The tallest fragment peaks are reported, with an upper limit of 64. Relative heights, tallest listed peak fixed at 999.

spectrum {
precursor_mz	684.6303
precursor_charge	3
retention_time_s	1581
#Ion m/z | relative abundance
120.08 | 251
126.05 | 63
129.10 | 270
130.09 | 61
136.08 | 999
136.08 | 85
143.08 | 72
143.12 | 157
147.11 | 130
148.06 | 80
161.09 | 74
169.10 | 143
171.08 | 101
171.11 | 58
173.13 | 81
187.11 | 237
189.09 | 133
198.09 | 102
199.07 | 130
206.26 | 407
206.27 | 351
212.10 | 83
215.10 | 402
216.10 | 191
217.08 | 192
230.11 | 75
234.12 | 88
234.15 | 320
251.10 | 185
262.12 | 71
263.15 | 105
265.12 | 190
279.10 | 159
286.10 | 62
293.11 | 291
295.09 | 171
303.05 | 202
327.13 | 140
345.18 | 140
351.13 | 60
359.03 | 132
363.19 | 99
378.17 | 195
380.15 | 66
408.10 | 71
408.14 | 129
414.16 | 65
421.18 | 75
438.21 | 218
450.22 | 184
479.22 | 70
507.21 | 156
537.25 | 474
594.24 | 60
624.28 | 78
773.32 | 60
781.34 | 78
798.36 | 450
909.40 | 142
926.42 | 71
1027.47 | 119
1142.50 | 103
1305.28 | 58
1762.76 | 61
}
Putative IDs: {"VDYESQSTDTQNFSSESK": "almost certain, 99%"}
Molecular formula: C84H126N22O38
Theoretical neutral mass: 2050.8603 Da
Mass error: +4.3 ppm
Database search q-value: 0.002
Protein's organism: Homo sapiens
Assigned peaks: 147.11: y1, 234.15: y2, 363.19: y3, 450.22: y4, 537.25: y5, 798.36: y7, 926.42: y8, 1027.47: y9, 1142.50: y10, 215.10: b2, 378.17: b3, 507.21: b4, 594.24: b5, 129.10: y1-H2O, 130.09: y1-NH3, 345.18: y3-H2O, 781.34: y7-NH3, 909.40: y8-NH3, 187.11: a2, 479.22: a4, 161.09: int. ST-CO, 171.08: int. ST-H2O, 189.09: int. ST, 198.09: int. SQ-H2O, 199.07: int. ES-H2O, 212.10: int. TQ-H2O, 216.10: int. SQ, 217.08: int. ES, 230.11: int. TQ, 234.12: int. NF-CO, 251.10: int. DY-CO, 262.12: int. NF, 265.12: int. YE-CO, 279.10: int. DY, 293.11: int. YE, 380.15: int. YES, 408.14: int. DYE, 120.08: Imm-F, 136.08: Imm-Y

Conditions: Sampled organism(s): Homo sapiens. Protein digestion was performed with trypsin. The spectra come from Q Exactive HF, and fragmentation was by HCD.